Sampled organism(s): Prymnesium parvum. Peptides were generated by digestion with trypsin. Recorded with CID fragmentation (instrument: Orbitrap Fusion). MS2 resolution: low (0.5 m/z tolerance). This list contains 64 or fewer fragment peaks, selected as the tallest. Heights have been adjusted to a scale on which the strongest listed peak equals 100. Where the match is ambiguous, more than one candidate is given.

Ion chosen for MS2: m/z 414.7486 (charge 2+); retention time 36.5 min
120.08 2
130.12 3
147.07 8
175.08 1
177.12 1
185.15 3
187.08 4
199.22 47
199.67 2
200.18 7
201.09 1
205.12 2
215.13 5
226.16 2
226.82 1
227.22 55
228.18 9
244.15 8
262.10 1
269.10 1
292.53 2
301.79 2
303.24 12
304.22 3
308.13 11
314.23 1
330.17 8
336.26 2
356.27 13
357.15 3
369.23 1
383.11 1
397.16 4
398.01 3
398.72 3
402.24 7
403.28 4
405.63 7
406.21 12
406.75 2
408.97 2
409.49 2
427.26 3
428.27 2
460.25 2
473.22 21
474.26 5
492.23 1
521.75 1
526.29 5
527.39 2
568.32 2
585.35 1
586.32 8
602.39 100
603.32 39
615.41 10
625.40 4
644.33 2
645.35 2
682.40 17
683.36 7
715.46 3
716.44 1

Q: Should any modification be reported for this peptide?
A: No.

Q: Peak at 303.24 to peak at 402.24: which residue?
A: For a gap of 99.00, the match is valine (V), with residue mass 99.07.

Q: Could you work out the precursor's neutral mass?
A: 827.483 Da [(m/z − 1.00728) × 2].

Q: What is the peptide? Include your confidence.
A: LLEAVRQ - 99%

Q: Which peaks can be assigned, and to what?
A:
147.07: y1
303.24: y2
402.24: y3
473.22: y4
602.39: y5
301.79: y5 2+
715.46: y6
227.22: b2
356.27: b3
427.26: b4
526.29: b5
682.40: b6
130.12: y1-NH3
199.22: a2
357.15: b3 iso1
474.26: y4 iso1
527.39: b5 iso1
603.32: y5 iso1
683.36: b6 iso1
716.44: y6 iso1

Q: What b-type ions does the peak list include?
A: b2, b3, b4, b5 and b6.